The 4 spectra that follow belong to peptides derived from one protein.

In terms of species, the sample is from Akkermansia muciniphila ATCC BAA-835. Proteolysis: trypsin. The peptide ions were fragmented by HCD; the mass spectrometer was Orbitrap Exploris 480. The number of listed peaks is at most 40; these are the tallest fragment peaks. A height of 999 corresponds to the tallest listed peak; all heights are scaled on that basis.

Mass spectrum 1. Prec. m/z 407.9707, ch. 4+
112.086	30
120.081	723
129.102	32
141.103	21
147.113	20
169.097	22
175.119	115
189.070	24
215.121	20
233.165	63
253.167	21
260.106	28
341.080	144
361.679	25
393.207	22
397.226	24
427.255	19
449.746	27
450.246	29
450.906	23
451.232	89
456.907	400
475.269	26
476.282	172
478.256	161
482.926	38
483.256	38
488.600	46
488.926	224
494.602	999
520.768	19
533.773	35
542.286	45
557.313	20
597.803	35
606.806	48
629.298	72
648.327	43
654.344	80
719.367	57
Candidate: FLREQGLRPQNDR, probability 99%
Peak identities: immonium R-NH3 at 112.086, immonium F at 120.081, y1 at 175.119, a2 at 233.165, y6^2 at 393.207, y7^2 at 449.746, y7^2 M+1 at 450.246, y11^3 at 456.907, y8^2 at 478.256, y12^3 at 494.602, y9-NH3^2 at 533.773, y9^2 at 542.286, y10-H2O^2 at 597.803, y10^2 at 606.806, y5 at 629.298, b12-NH3^2 at 719.367

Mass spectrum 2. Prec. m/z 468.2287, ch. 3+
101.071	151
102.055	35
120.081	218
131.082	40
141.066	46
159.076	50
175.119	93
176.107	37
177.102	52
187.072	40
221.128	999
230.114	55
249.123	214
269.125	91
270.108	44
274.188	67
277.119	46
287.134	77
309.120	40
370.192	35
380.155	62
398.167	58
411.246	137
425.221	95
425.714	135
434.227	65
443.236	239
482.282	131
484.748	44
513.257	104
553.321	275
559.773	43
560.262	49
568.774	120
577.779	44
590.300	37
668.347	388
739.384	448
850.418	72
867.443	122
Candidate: TFEGTQADAAHVR, probability 99%
Peak identities: immonium Q at 101.071, immonium E at 102.055, immonium F at 120.081, int(GT-CO) at 131.082, int(GT-H2O) at 141.066, int(GT) at 159.076, y1 at 175.119, int(EG) at 187.072, a2 at 221.128, int(TQ) at 230.114, b2 at 249.123, int(GTQ-H2O) at 269.125, y2 at 274.188, int(FE) at 277.119, int(GTQ) at 287.134, y7^2 at 370.192, y3 at 411.246, y8-H2O^2 at 425.221, y8-NH3^2 at 425.714, y8^2 at 434.227, y4 at 482.282, y9^2 at 484.748, y10^2 at 513.257, y5 at 553.321, y11-H2O^2 at 568.774, y11^2 at 577.779, y6 at 668.347, y7 at 739.384, y8-NH3 at 850.418, y8 at 867.443

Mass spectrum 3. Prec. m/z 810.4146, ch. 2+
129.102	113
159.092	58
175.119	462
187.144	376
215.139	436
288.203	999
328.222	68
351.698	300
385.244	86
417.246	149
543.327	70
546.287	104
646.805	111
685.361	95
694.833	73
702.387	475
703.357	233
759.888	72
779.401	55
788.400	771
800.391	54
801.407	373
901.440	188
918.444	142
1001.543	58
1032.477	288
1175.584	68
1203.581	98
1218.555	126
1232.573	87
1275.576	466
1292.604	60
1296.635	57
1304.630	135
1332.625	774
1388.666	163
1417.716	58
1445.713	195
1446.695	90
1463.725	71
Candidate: TLIGWMTDREELR, probability 99%
Peak identities: immonium W at 159.092, y1 at 175.119, a2 at 187.144, b2 at 215.139, y2 at 288.203, b3 at 328.222, b4 at 385.244, y3 at 417.246, y4 at 546.287, y10^2 at 646.805, y5-NH3 at 685.361, y11-NH3^2 at 694.833, y5 at 702.387, y12^2 at 759.888, y6-NH3 at 800.391, parent-H2O^2 at 801.407, y7-NH3 at 901.440, b8 at 918.444, y8-NH3 at 1032.477, a10 at 1175.584, b10 at 1203.581, y9-NH3 at 1218.555, y10-NH3 at 1275.576, y10 at 1292.604, a11 at 1304.630, b11 at 1332.625, y11-NH3 at 1388.666, a12 at 1417.716, b12 at 1445.713

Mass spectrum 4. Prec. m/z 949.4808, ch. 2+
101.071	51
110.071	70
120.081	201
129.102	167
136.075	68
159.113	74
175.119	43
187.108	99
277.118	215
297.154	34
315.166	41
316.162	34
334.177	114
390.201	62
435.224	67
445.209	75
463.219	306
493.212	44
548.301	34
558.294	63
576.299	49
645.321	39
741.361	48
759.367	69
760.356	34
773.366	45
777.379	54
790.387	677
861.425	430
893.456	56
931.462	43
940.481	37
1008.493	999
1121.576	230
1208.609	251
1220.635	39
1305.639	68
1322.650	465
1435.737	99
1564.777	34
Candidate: SVFEINSIFAPSLNCTR, probability 99%
Peak identities: immonium F at 120.081, a2 at 159.113, y1 at 175.119, b2 at 187.108, int(FE) at 277.118, int(INS-H2O) at 297.154, int(INS) at 315.166, b3-H2O at 316.162, b3 at 334.177, int(FEI) at 390.201, a4 at 435.224, b4-H2O at 445.209, b4 at 463.219, b5-H2O at 558.294, b5 at 576.299, b7-H2O at 759.367, b7-NH3 at 760.356, y7-NH3 at 773.366, b7 at 777.379, y7 at 790.387, y8 at 861.425, y9 at 1008.493, y10 at 1121.576, y11 at 1208.609, y12 at 1322.650, y13 at 1435.737, y14 at 1564.777

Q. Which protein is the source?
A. DUF7088 domain-containing protein (Amuc_0005, B2UL63).

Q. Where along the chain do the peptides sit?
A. TFEGTQADAAHVR (158-170), FLREQGLRPQNDR (314-326), SVFEINSIFAPSLNCTR (336-352), TLIGWMTDREELR (464-476).

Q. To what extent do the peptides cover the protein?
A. Covered: 56 of 523 residues = 11%.